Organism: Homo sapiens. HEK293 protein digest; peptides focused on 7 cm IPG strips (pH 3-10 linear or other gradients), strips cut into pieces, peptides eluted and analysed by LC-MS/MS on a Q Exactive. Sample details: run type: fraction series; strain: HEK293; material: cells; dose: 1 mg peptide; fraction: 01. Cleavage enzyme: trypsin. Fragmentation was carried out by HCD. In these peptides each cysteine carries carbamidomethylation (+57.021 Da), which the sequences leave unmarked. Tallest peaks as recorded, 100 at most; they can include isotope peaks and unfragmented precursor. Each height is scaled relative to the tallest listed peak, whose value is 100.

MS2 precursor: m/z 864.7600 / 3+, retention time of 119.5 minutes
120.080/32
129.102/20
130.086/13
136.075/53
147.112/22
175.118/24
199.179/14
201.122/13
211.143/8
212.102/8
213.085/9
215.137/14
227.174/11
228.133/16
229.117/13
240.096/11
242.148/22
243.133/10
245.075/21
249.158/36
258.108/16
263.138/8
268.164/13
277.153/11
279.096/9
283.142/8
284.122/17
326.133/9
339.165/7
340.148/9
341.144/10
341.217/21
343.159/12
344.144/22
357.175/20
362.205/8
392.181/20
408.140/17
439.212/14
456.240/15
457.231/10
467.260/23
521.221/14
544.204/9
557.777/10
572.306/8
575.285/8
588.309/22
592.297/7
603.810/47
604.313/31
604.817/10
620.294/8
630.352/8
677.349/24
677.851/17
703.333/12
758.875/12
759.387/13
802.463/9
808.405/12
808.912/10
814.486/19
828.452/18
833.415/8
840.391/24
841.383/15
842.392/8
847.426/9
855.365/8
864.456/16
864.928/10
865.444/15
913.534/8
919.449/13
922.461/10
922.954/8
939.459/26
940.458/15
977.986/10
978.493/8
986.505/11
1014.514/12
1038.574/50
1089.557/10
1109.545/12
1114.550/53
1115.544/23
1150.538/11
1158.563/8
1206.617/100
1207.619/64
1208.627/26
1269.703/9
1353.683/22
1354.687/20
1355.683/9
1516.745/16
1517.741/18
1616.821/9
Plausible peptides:
1. LYDEVQEVVYFPAVVHDNLGER as its M+1 isotope | 0.90
PTMs: none; Molecular formula: C118H175N29O37; Theoretical neutral mass: 2590.2704 Da; Explained intensity: 55%; Cleavages seen: 14 of 21; From protein: Secernin-3 (SCRN3, Q0VDG4); Organism: Homo sapiens; Residues whose order the peaks leave open: L1-Y2, E7-V8, P12-V14, N18-E21
What each peak is:
imm(F) 120.08
imm(Y) 136.08
y1+ 175.12
a2+ 249.16
PAV internal 268.16
b2+ 277.15
DEV-H2O internal 326.13
EVQ-H2O internal 339.17
y6-H2O++ 343.16
DEV internal 344.14
EVQ internal 357.18
VVY internal 362.21
b3+ 392.18
YDE internal 408.14
VQEV internal 456.24
y4-NH3+ 457.23
b4+ 521.22
y5+ 588.31
a5+ 592.30
y11++ 603.81
y11++ 13C 604.31
y11++ 13C2 604.82
b5+ 620.29
y12++ 677.35
y12++ 13C 677.85
y6+ 703.33
y13++ 758.88
y14++ 808.41
y14++ 13C 808.91
y7+ 840.39
y16++ 922.46
y16++ 13C 922.95
y8+ 939.46
y8+ 13C 940.46
y17-NH3++ 977.99
y17-NH3++ 13C 978.49
y17++ 986.51
y11+ 1206.62
y11+ 13C 1207.62
y11+ 13C2 1208.63
y12+ 1353.68
y12+ 13C 1354.69
y12+ 13C2 1355.68
y13+ 1516.75
y13+ 13C 1517.74